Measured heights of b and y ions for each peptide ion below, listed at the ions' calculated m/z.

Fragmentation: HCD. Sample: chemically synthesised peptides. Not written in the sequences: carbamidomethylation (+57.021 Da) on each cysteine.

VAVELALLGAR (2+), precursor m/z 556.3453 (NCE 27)
171.113/85 (b2+);175.119/5 (y1+);246.156/7 (y2+);265.176/1 (y5++)
270.181/33 (b3+);300.695/1 (y6++);303.178/64 (y3+);357.237/4 (y7++)
399.224/28 (b4+);416.262/44 (y4+);421.758/2 (y8++);471.293/23 (y9++)
506.811/1 (y10++);512.308/13 (b5+);529.346/56 (y5+);583.345/15 (b6+)
600.383/100 (y6+);696.429/10 (b7+);713.467/78 (y7+);809.513/3 (b8+)
842.509/80 (y8+);866.535/1 (b9+);941.578/44 (y9+);1012.615/14 (y10+)

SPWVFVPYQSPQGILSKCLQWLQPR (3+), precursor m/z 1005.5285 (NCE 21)
185.092/2 (b2+);272.172/2 (y2+);371.171/12 (b3+);400.230/1 (y3+)
470.240/20 (b4+);513.314/1 (y4+);617.308/15 (b5+);714.893/2 (y11++)
716.377/42 (b6+);912.501/2 (y15++);956.017/3 (y16++);976.493/1 (b8+)
1100.567/1 (y8+);1101.578/2 (y18++);1104.551/2 (b9+);1150.104/100 (y19++)
1199.639/20 (y20++);1273.173/27 (y21++);1322.707/6 (y22++);1415.747/1 (y23++)

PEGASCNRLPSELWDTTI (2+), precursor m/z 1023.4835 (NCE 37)
132.102/7 (y1+);227.103/59 (b2+);233.150/40 (y2+);284.124/57 (b3+)
355.161/15 (b4+);493.230/13 (b9++);585.272/24 (b11++);649.793/72 (b12++)
706.335/44 (b13++);856.888/9 (b15++);872.368/77 (b8+);985.452/54 (b9+)
1298.579/100 (b12+);1411.663/30 (b13+)

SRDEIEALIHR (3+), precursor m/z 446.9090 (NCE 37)
156.593/5 (y2++);175.119/46 (y1+);180.087/2 (b3++);213.135/5 (y3++)
244.140/5 (b2+);244.609/2 (b4++);269.677/3 (y4++);301.151/1 (b5++)
305.195/1 (y5++);312.178/46 (y2+);359.167/18 (b3+);365.672/1 (b6++)
401.190/1 (b7++);425.262/62 (y3+);426.259/11 (y7++);488.210/100 (b4+)
538.346/31 (y4+);601.294/36 (b5+);609.383/35 (y5+);730.337/47 (b6+)
738.426/13 (y6+);801.374/22 (b7+);851.510/1 (y7+);914.458/5 (b8+)

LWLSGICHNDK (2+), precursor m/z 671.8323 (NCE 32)
147.113/23 (y1+);300.171/100 (b2+);376.183/8 (y3+);413.255/5 (b3+)
422.193/7 (y7++);465.709/4 (y8++);513.242/19 (y4+);522.251/16 (y9++)
673.272/49 (y5+);786.356/7 (y6+);843.378/87 (y7+);930.410/100 (y8+)
1043.494/95 (y9+)

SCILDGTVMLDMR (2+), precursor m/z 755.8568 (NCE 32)
175.119/8 (y1+);248.070/100 (b2+);306.159/57 (y2+);361.154/38 (b3+)
421.186/9 (y3+);474.238/4 (b4+);534.270/6 (y4+);589.265/2 (b5+)
665.311/19 (y5+);747.334/1 (b7+);764.379/15 (y6+);846.403/1 (b8+)
865.427/15 (y7+);922.448/57 (y8+);1037.475/67 (y9+);1150.559/64 (y10+)
1263.644/22 (y11+)

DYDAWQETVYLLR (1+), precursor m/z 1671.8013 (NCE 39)
175.119/67 (y1+);279.098/35 (b2+);288.203/8 (y2+);394.124/100 (b3+)
401.287/8 (y3+);465.162/69 (b4+);564.350/12 (y4+);651.241/18 (b5+)
663.419/13 (y5+);764.466/21 (y6+);779.299/11 (b6+);908.342/8 (b7+)
1278.684/63 (y10+);1556.774/14 (y12+)